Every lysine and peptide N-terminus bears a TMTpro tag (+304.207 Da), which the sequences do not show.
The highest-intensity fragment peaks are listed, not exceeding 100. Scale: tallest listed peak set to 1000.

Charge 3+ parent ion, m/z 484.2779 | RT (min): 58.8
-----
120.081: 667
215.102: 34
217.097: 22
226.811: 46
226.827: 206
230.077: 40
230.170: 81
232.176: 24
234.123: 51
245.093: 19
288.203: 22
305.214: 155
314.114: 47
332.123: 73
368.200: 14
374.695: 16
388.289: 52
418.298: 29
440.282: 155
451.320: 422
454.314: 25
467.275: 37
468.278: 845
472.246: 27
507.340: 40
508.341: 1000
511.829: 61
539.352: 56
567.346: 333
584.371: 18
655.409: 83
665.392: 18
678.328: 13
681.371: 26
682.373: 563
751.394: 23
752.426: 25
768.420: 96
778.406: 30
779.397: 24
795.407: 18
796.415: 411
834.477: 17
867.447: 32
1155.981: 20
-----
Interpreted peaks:
mz,ion
451.320,y1 +K
508.341,y2 +G
655.409,y3 +F
468.278,b1 +Y
567.346,b2 +V
682.373,b3 +D
796.415,b4 +N
752.426,y4-NH3
867.447,y5-NH3
778.406,b4-H2O
440.282,a1
539.352,a2
768.420,a4
215.102,internal-VD
230.077,internal-DN
120.081,imm(F)
305.214,tag ion
Likeliest peptide: YVDNFGK 0.99
Modified residues: only the fixed ones
Calculated monoisotopic mass: 1449.8113 Da
Mass error: +0.4 ppm
Order not fixed by the main ion series: none

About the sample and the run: Proteins were cut into peptides with trypsin. Source instrument: Orbitrap Fusion Lumos.